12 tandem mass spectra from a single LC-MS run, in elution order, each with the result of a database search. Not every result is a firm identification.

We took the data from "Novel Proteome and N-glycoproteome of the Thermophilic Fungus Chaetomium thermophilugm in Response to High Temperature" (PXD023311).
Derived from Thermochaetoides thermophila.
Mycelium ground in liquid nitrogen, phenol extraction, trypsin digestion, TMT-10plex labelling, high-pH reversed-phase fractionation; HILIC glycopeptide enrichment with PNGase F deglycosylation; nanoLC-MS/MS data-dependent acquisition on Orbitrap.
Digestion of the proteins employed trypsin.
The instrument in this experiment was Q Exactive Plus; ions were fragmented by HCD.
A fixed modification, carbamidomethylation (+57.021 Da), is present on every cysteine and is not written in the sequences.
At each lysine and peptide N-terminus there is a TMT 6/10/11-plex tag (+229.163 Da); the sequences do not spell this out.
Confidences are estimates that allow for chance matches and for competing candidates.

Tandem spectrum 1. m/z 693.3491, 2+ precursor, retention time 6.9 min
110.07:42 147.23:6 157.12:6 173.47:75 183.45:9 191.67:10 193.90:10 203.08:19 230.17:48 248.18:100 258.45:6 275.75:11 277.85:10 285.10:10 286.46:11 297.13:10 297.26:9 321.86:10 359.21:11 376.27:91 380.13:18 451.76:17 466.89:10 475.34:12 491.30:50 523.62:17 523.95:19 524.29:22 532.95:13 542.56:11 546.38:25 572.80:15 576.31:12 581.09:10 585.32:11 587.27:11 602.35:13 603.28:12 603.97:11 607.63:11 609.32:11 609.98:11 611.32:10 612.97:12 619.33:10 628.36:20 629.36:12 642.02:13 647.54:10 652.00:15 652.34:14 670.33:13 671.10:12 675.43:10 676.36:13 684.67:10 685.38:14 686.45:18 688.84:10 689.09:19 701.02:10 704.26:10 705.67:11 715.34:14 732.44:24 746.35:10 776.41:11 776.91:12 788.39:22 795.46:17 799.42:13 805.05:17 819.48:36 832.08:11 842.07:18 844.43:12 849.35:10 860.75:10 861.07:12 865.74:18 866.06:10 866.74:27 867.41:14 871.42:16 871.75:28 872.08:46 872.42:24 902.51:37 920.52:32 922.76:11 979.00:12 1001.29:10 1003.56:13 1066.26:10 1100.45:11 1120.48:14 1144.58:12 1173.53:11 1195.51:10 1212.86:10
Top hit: no reliable match
Neutral mass: 1384.684 Da

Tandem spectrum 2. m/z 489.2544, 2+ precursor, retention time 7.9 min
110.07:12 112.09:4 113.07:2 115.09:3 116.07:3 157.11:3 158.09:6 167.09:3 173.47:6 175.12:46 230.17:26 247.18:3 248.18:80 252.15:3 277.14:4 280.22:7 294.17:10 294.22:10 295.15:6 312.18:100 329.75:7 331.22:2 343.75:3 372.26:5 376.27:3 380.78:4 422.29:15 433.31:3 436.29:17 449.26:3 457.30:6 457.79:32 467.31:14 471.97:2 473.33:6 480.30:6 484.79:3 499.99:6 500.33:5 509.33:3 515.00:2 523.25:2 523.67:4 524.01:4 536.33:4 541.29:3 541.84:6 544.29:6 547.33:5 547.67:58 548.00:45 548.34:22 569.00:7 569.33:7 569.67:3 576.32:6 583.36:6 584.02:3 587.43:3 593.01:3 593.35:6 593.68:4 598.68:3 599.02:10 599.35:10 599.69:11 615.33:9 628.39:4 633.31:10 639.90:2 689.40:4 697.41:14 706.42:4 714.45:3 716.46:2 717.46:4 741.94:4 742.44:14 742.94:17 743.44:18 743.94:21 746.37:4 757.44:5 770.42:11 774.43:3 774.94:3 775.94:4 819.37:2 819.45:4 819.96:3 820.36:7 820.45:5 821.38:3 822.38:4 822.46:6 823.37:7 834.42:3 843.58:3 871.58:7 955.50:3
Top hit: DAQAMGR (60%)
Neutral mass: 976.494 Da
Fragment assignments:
112.09	imm. R-NH3
157.11	y1-H2O
158.09	y1-NH3
175.12	y1
230.17	whole tag
544.29	b3
615.33	b4
633.31	y6
746.37	b5

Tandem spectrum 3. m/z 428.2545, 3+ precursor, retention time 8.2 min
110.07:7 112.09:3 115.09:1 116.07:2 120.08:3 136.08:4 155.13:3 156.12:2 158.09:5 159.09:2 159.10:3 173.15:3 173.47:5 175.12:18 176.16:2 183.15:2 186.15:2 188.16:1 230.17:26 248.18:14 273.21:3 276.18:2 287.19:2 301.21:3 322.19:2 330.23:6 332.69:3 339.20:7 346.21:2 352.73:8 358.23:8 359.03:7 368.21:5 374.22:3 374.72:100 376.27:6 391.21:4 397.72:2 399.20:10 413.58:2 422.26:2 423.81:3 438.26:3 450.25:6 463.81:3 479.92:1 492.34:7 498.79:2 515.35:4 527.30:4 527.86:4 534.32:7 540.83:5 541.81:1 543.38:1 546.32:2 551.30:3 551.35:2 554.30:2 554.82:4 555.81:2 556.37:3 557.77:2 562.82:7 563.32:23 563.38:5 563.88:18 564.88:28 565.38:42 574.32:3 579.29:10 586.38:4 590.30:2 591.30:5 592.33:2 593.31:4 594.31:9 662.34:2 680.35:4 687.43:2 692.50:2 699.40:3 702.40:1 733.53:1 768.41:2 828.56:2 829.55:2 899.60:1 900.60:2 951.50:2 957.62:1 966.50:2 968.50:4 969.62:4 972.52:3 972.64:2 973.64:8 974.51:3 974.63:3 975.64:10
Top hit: GYETAKR (50%)
Neutral mass: 1281.742 Da
Fragment assignments:
112.09	imm. R-NH3
136.08	imm. Y
158.09	y1-NH3
175.12	y1
230.17	whole tag
287.19	b1
352.73	y4^2+
450.25	b2
498.79	y6^2+
515.35	y2-NH3
551.30	a3
554.82	b6^2+
579.29	b3
586.38	y3-NH3
662.34	b4-H2O
680.35	b4
687.43	y4-NH3

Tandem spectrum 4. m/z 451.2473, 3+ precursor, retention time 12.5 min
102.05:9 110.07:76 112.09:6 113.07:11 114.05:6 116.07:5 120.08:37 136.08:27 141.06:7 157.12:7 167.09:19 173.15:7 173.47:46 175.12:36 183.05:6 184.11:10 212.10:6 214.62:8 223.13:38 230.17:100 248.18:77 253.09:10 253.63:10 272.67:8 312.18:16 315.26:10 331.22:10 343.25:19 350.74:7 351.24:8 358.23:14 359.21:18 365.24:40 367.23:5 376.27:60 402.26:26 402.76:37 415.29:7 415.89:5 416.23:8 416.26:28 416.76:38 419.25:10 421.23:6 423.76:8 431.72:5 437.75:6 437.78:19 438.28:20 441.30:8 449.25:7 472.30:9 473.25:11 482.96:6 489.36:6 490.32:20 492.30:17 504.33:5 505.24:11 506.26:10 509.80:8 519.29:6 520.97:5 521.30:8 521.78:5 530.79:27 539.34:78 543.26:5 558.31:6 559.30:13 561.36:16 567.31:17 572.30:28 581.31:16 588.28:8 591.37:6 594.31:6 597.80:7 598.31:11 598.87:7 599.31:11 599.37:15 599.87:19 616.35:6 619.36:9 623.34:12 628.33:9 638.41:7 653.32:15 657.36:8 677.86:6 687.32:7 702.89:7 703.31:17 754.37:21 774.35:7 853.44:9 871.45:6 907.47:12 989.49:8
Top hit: IFASGSDNRR (70%)
Neutral mass: 1350.720 Da
Fragment assignments:
112.09	imm. R-NH3
120.08	imm. F
175.12	y1
214.62	y3-NH3^2+
223.13	y3^2+
230.17	whole tag
315.26	a1
331.22	y2
343.25	b1
490.32	b2
505.24	y9^2+
543.26	y4-NH3
561.36	b3
687.32	y6-NH3
774.35	y7-NH3
907.47	b7

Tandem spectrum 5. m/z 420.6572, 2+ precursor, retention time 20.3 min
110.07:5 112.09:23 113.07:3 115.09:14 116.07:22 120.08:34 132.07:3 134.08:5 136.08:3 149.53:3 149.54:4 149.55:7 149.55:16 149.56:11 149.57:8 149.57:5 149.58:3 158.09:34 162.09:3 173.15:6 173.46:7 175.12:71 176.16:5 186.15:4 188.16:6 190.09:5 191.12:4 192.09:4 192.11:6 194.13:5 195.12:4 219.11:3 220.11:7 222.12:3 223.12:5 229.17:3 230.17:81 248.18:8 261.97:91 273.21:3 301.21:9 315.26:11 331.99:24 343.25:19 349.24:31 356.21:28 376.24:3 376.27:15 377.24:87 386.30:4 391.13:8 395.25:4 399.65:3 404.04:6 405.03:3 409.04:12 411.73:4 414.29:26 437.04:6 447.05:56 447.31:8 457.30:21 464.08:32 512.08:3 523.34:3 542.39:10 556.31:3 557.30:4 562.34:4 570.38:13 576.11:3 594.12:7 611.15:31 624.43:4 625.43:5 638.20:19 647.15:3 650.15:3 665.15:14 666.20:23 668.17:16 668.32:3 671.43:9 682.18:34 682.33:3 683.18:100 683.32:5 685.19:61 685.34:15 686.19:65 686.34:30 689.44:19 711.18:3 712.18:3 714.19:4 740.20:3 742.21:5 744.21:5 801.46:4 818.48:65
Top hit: no reliable match
Neutral mass: 839.300 Da

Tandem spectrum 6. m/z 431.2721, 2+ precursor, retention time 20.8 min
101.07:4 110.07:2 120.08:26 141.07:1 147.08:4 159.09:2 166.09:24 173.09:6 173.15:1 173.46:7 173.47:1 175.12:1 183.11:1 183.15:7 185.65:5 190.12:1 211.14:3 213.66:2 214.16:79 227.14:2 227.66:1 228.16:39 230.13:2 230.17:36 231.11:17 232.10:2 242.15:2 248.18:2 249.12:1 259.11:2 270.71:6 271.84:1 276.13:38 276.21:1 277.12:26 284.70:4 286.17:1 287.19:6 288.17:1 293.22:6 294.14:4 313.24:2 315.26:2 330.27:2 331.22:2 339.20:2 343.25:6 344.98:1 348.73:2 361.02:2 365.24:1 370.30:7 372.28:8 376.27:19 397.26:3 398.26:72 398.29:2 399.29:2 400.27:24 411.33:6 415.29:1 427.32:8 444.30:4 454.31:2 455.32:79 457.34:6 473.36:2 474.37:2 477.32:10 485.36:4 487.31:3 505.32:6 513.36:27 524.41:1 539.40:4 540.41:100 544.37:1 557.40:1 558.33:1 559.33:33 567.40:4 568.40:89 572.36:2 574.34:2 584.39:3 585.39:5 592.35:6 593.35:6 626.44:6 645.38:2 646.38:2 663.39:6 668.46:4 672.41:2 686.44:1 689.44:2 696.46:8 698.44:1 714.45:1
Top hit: unassigned
Neutral mass: 860.530 Da

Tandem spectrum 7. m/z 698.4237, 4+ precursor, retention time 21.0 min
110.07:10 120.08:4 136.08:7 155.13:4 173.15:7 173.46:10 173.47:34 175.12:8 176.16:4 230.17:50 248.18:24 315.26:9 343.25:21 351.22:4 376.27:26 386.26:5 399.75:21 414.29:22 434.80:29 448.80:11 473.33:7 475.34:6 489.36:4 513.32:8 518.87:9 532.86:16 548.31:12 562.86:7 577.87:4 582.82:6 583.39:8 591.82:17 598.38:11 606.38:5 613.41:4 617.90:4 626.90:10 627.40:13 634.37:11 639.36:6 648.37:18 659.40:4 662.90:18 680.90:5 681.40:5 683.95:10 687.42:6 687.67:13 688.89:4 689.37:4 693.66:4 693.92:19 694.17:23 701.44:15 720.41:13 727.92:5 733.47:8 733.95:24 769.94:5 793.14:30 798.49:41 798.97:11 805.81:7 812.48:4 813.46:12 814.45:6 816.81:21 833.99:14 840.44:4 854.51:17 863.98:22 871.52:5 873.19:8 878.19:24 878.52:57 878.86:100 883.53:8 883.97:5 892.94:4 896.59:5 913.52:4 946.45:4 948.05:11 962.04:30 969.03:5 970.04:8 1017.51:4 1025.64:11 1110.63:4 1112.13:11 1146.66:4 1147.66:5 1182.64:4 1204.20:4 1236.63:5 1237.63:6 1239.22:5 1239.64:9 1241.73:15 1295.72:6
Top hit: unassigned
Neutral mass: 2789.666 Da

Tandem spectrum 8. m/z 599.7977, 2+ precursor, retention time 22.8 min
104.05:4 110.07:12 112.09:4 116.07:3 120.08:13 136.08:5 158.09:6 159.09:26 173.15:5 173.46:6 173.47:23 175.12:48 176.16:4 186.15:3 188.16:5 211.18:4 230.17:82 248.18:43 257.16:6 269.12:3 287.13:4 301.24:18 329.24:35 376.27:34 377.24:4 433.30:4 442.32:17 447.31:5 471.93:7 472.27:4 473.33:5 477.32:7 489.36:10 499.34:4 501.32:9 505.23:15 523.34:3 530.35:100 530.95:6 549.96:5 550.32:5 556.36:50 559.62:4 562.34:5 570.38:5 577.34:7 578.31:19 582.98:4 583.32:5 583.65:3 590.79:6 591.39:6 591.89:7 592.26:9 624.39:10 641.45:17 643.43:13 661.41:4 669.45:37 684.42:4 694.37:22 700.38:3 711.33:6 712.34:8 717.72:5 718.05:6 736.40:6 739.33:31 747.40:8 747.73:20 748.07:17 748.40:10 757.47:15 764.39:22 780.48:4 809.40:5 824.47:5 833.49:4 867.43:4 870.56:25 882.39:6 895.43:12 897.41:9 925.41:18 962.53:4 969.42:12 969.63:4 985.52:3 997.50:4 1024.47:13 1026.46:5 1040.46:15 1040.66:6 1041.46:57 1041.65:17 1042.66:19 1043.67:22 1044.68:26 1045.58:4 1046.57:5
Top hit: CDSFWVR (85%)
Calculated monoisotopic mass: 1197.5804 Da; Species: Chaetomium thermophilum; Neutral mass: 1197.581 Da
Fragment assignments:
112.09	imm. R-NH3
120.08	imm. F
158.09	y1-NH3
159.09	imm. W
175.12	y1
230.17	whole tag
257.16	y2-NH3
505.23	b2
590.79	precursor-H2O^2+
592.26	b3
694.37	y5
711.33	a4
739.33	b4
809.40	y6
897.41	a5
925.41	b5
1024.47	b6
Likely co-fragmented peptide: VLNIPGK/2 at m/z 599.90, with y1 376.27, y2 433.30, b2 442.32, y3 530.35, b3 556.36, y4 643.43, b4 669.45, y5 757.47, y6 870.56

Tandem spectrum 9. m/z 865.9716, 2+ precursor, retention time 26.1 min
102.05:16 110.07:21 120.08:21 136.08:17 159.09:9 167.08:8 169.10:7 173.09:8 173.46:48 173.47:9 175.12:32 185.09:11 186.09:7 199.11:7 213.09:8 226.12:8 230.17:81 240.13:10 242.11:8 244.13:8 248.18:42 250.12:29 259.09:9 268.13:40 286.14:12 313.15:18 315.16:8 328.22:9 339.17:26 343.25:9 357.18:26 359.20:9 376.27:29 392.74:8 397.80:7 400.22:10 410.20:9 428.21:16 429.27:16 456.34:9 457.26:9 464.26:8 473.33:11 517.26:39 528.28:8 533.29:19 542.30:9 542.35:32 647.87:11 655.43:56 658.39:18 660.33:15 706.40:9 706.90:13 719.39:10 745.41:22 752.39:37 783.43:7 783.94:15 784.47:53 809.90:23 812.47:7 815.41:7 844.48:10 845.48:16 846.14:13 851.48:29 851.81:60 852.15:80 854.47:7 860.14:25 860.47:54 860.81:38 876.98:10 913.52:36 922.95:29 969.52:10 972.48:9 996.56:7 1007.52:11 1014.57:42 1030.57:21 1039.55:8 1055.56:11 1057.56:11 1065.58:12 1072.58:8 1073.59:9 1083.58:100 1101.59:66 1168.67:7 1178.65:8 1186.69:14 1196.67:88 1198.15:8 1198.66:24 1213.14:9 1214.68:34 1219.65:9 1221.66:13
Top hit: AQLIEETSLPSTAAA (95%)
Calculated monoisotopic mass: 1729.9301 Da; Species: Chaetomium thermophilum; Neutral mass: 1729.929 Da
Fragment assignments:
102.05	imm. E
226.12	int. TAA-H2O
230.17	whole tag
244.13	int. TAA
268.13	int. PST-H2O
286.14	int. PST
315.16	y4-H2O
357.18	int. PSTA
428.21	int. PSTAA
429.27	b2
517.26	y6
542.35	b3
655.43	b4
784.47	b5
913.52	b6
996.56	b7-H2O
1014.57	b7
1083.58	b8-H2O
1101.59	b8
1186.69	a9
1196.67	b9-H2O
1214.68	b9

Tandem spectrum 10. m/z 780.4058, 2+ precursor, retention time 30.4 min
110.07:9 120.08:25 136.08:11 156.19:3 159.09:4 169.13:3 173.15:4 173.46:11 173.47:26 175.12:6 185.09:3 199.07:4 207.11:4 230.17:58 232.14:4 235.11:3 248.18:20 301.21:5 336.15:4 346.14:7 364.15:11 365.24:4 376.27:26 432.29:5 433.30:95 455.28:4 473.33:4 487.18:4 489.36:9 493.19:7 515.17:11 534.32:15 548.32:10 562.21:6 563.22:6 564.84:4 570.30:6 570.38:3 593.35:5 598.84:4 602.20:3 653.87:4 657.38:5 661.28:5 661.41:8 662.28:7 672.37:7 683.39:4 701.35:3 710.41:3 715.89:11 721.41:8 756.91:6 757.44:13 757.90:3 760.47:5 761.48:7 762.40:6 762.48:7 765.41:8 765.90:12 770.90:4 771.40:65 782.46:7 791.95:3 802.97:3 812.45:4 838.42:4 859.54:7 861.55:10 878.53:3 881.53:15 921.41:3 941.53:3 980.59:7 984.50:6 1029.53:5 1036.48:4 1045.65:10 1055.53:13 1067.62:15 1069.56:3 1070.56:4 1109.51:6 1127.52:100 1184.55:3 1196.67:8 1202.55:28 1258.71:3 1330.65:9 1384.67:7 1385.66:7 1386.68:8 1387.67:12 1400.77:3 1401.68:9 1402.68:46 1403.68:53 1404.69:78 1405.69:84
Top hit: no reliable match
Neutral mass: 1558.797 Da

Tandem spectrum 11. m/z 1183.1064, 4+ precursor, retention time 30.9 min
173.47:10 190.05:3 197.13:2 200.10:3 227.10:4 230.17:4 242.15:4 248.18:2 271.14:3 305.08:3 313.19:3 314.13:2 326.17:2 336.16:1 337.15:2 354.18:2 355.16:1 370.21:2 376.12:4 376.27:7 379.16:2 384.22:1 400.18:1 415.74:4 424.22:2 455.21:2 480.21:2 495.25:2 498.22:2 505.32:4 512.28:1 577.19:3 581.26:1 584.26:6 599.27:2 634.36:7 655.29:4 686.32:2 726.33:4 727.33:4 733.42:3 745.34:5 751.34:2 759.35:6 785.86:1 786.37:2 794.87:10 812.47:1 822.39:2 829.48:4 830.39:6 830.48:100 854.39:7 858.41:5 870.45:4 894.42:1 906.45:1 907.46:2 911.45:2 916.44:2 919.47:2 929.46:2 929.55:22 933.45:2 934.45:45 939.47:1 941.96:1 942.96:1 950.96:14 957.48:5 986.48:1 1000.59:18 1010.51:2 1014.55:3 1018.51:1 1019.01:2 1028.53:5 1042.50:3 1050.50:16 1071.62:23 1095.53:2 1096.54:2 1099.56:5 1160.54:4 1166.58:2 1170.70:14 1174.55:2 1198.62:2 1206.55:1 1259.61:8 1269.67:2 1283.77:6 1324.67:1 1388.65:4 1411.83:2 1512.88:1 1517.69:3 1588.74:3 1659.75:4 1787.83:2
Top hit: unknown
Neutral mass: 4728.396 Da

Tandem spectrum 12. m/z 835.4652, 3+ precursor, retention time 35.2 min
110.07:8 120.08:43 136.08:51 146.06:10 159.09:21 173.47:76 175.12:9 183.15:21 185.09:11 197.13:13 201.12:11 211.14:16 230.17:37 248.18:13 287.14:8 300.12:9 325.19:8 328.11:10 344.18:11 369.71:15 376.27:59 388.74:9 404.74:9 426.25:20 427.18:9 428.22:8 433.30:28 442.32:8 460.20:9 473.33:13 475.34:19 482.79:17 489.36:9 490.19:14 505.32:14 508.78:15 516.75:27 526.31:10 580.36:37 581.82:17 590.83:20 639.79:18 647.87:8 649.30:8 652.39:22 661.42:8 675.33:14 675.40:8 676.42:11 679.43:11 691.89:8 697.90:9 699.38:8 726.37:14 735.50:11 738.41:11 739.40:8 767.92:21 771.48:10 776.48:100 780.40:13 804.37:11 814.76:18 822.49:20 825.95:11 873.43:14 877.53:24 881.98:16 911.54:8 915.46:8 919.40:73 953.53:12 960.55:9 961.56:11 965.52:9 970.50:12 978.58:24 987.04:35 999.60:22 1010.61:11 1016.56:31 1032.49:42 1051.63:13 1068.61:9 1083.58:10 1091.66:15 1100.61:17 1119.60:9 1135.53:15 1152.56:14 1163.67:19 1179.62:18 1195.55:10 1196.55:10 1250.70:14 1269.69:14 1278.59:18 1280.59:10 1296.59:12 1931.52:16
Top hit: none found
Neutral mass: 2503.374 Da